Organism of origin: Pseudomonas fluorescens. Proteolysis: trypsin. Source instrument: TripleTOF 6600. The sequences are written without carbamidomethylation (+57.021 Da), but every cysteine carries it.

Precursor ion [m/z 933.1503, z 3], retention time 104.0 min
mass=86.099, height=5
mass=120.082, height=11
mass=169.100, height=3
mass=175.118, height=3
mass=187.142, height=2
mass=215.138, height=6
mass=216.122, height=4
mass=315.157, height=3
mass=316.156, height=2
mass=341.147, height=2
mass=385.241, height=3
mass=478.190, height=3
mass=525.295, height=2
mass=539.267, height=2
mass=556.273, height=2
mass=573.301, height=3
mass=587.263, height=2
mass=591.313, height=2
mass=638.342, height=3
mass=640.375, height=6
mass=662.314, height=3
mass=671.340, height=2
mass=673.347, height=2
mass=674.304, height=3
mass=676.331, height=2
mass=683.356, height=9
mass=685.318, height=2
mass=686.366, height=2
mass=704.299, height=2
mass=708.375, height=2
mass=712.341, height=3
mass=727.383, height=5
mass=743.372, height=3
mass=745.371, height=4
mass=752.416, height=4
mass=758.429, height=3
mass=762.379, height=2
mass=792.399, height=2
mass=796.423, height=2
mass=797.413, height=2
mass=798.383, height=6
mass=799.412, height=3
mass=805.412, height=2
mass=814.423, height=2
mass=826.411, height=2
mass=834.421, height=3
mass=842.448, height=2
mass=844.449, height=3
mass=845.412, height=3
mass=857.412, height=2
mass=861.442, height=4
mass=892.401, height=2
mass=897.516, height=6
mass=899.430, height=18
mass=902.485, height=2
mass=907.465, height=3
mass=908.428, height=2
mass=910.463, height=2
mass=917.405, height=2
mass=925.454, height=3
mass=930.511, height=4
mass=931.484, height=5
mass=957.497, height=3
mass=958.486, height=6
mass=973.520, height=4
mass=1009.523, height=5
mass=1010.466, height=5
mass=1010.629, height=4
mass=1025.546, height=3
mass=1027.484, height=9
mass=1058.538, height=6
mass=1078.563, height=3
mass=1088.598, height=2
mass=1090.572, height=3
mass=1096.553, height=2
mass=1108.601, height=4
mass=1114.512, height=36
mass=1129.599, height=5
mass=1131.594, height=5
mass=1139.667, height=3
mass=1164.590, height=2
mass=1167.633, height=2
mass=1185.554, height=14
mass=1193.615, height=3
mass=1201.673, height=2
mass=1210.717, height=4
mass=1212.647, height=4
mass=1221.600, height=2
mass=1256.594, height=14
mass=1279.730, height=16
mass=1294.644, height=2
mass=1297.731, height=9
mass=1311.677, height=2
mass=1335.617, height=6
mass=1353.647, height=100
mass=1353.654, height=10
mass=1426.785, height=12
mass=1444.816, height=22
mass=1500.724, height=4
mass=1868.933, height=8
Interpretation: TLVAVGVKEIEASFPAASQTDFDFVR, probability 0.99
Formula: C127H197N31O40 | Theoretical neutral mass: 2796.4334 Da | Error: -1.6 ppm | Bonds covered: 16 of 25 | From protein: 2-isopropylmalate synthase (leuA, C3K1K7) | Precursor neutral mass: 2796.429 Da | Residues the ladder does not order: T1-L2, V3-A4, V5-I10, D23-V25
Interpreted peaks: 86.099 (imm L/I) | 120.082 (imm F) | 175.118 (y1) | 187.142 (a2) | 215.138 (b2) | 385.241 (b4) | 556.273 (internal PAASQT) | 640.375 (b13-H2O^2+) | 683.356 (y5) | 798.383 (y6) | 899.430 (y7) | 1010.466 (y8-NH3) | 1010.629 (b10) | 1027.484 (y8) | 1114.512 (y9) | 1131.594 (b22^2+) | 1139.667 (b11) | 1185.554 (y10) | 1210.717 (b12) | 1256.594 (y11) | 1279.730 (b13-H2O) | 1297.731 (b13) | 1335.617 (y12-H2O) | 1353.647 (y12) | 1426.785 (b14-H2O) | 1444.816 (b14) | 1500.724 (y13)